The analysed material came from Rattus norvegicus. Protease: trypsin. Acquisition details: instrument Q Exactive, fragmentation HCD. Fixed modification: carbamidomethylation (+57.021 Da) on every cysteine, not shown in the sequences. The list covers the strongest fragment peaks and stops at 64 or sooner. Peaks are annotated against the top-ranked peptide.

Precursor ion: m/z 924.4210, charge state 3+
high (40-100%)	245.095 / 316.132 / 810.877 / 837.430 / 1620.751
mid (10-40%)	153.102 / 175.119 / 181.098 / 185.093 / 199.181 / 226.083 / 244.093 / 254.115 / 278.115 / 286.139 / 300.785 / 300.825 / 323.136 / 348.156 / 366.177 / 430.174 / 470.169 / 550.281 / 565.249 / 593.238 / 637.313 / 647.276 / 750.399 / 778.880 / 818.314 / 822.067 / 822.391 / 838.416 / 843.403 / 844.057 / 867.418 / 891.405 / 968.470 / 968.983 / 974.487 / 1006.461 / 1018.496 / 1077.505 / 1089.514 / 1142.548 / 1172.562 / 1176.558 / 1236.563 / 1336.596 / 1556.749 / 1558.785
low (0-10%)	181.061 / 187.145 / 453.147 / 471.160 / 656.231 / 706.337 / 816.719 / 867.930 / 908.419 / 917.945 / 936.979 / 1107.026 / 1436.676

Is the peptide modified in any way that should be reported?
Yes. Modification list: oxidation on M4 and oxidation on M15.

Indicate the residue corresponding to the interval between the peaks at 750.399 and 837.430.
Observed 87.031, residue mass 87.032, matched to serine (S).

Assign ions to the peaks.
245.095 int. PM(ox)
810.877 y14++
1620.751 y14
837.430 y7
316.132 int. PM(ox)A
430.174 int. NPM(ox)A
637.313 y5
470.169 b4-H2O
974.487 y8
550.281 y4
1556.749 y14-CH4SO
175.119 y1
244.093 b2
968.470 y17++
323.136 b3-H2O
593.238 int. PM(ox)ANY
1089.514 y9
348.156 int. SIM(ox)
867.418 y15++
778.880 y14-CH4SO++
750.399 y6
226.083 b2-H2O
818.314 b7-H2O
278.115 int. NY
1142.548 y20++
185.093 int. PS
647.276 int. PSSIM(ox)D
471.160 b4-NH3
656.231 b6-NH3
917.945 y16++
1107.026 y19++
1436.676 y12

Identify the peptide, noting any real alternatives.
ENPM(ox)ANYTTLPSSIM(ox)DHSISPFMR (prob. 99%)

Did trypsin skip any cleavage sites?
There are none.

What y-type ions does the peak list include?
y1, y4, y5, y6, y7, y8, y9, y12, y14, y15, y16, y17, y19 and y20.

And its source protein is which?
Sulfotransferase 1C1 (Sult1c1, P50237), residues 243 to 266; number of other genes with the same peptide: 1.